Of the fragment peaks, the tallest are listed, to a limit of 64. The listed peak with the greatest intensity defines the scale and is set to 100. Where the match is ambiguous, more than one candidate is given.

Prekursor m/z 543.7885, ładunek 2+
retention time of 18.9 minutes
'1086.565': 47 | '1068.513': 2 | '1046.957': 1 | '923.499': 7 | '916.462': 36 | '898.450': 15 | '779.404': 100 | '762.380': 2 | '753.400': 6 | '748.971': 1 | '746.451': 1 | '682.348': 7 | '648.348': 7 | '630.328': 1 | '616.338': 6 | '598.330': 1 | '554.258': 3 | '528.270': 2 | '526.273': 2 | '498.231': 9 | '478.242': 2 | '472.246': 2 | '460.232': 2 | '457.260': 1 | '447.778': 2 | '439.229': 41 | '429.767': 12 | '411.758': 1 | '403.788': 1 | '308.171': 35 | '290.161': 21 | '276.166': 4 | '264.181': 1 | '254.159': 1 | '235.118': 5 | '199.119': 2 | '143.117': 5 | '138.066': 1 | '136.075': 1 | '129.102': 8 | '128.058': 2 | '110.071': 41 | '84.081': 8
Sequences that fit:
* AVHPKDTRY (0.99)
Mods: none
Molecular formula: C48H75N15O14
Share of listed intensity explained: 83%
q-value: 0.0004
Protein's organism: Homo sapiens
Order taken from the database: A1-V2, T7-Y9
Ion assignments:
'1086.565': 47 (p) | '1068.513': 2 (unknown) | '1046.957': 1 (unknown) | '923.499': 7 (unknown) | '916.462': 36 (y7) | '898.450': 15 (y7-H2O) | '779.404': 100 (y6) | '762.380': 2 (y6-NH3) | '753.400': 6 (unknown) | '748.971': 1 (unknown) | '746.451': 1 (unknown) | '682.348': 7 (y5) | '648.348': 7 (b6) | '630.328': 1 (b6-H2O) | '616.338': 6 (unknown) | '598.330': 1 (int(PKDTR)) | '554.258': 3 (y4) | '528.270': 2 (unknown) | '526.273': 2 (unknown) | '498.231': 9 (unknown) | '478.242': 2 (int(HPKD)) | '472.246': 2 (unknown) | '460.232': 2 (unknown) | '457.260': 1 (unknown) | '447.778': 2 (unknown) | '439.229': 41 (y3) | '429.767': 12 (unknown) | '411.758': 1 (unknown) | '403.788': 1 (unknown) | '308.171': 35 (b3) | '290.161': 21 (b3-H2O) | '276.166': 4 (unknown) | '264.181': 1 (unknown) | '254.159': 1 (unknown) | '235.118': 5 (int(HP)) | '199.119': 2 (unknown) | '143.117': 5 (a2) | '138.066': 1 (unknown) | '136.075': 1 (imm(Y)) | '129.102': 8 (unknown) | '128.058': 2 (unknown) | '110.071': 41 (imm(H)) | '84.081': 8 (imm(K-NH3))

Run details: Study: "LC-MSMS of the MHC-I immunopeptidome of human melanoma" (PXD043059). Sample organism: Homo sapiens. Experimental condition: extract: MHC class I immunoprecipitated peptides. The spectra come from peptides that were not subjected to protease digestion. MS/MS acquired on orbitrap.